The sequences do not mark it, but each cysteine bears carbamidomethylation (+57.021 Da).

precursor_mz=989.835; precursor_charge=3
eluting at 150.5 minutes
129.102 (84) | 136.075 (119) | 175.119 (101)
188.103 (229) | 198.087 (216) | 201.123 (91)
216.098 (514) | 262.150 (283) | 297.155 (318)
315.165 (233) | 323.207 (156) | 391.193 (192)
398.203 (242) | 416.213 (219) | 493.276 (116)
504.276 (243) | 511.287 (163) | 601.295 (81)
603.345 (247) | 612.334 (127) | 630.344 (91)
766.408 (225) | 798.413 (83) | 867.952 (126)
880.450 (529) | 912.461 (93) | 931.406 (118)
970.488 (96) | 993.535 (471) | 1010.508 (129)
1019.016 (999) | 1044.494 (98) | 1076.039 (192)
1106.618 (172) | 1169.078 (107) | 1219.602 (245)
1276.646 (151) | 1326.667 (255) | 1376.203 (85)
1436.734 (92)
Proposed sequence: NTVTLTWNPPKYDGGSEIINYVLESR isolated at M+1 [strong]
Monoisotopic mass: 2965.4822 Da
Intensity explained: 90%
Backbone bonds with an ion: 18 of 25
Protein match: Titin (TTN, Q8WZ42)
Position in protein: 17658-17683
Neutral mass: 2966.483 Da (M+1 peak)
Peak labels:
129.102 (84) "unknown" | 136.075 (119) "imm Y" | 175.119 (101) "y1"
188.103 (229) "a2" | 198.087 (216) "b2-H2O" | 201.123 (91) "int(TV)"
216.098 (514) "b2" | 262.150 (283) "y2" | 297.155 (318) "b3-H2O"
315.165 (233) "b3" | 323.207 (156) "int(PPK)" | 391.193 (192) "y3"
398.203 (242) "b4-H2O" | 416.213 (219) "b4" | 493.276 (116) "unknown"
504.276 (243) "y4" | 511.287 (163) "b5-H2O" | 601.295 (81) "int(PPKYD)"
603.345 (247) "y5" | 612.334 (127) "b6-H2O" | 630.344 (91) "b6"
766.408 (225) "y6" | 798.413 (83) "b7-H2O" | 867.952 (126) "unknown"
880.450 (529) "y7" | 912.461 (93) "b8-H2O" | 931.406 (118) "unknown"
970.488 (96) "y17^2+" | 993.535 (471) "y8" | 1010.508 (129) "unknown"
1019.016 (999) "y18^2+" | 1044.494 (98) "unknown" | 1076.039 (192) "y19^2+"
1106.618 (172) "y9" | 1169.078 (107) "y20^2+" | 1219.602 (245) "y21^2+"
1276.646 (151) "unknown" | 1326.667 (255) "y23^2+" | 1376.203 (85) "y24^2+"
1436.734 (92) "y13"

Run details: Species: Homo sapiens. Enzyme: trypsin. Fragmentation = HCD.